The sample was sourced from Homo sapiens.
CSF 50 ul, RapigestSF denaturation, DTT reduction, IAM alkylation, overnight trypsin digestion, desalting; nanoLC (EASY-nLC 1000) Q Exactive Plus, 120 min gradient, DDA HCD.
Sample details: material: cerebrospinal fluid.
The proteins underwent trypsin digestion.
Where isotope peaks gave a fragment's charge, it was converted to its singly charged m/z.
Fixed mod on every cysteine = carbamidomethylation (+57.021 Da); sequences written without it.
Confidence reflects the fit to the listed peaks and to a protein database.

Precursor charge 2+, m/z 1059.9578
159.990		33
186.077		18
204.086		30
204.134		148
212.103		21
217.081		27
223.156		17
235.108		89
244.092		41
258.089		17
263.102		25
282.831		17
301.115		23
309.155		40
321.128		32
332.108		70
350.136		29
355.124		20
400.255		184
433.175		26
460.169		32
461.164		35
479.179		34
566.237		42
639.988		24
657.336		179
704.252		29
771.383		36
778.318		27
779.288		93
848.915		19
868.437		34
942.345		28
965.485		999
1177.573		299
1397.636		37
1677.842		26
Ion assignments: {"204.134": "y2", "400.255": "y4", "657.336": "y6", "771.383": "y7", "868.437": "y8", "965.485": "y9", "1177.573": "y11", "1397.636": "y13", "263.102": "b2", "350.136": "b3", "479.179": "b4", "779.288": "b7", "942.345": "b8", "461.164": "b4-H2O", "704.252": "b6-H2O", "235.108": "a2", "212.103": "internal-PN", "217.081": "internal-SE", "244.092": "internal-DQ", "258.089": "internal-PC", "301.115": "internal-DQG", "309.155": "internal-PPN", "332.108": "internal-SED", "433.175": "internal-GYPD", "460.169": "internal-SEDQ", "566.237": "internal-PPNPC"}
Match: DFSEDQGYPDPPNPCPVGK
Confidence in the match: firm
Elemental formula: C92H131N23O33S; Error: +0.5 ppm; Share of listed intensity explained: 91%; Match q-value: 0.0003; Source protein: Neuroendocrine protein 7B2 (SCG5, P05408); Residues: 106-124; Organism: Homo sapiens; Order not shown by the fragments: D1-F2, D5-Q6, P9-D10, P14-C15, P16-V17, G18-K19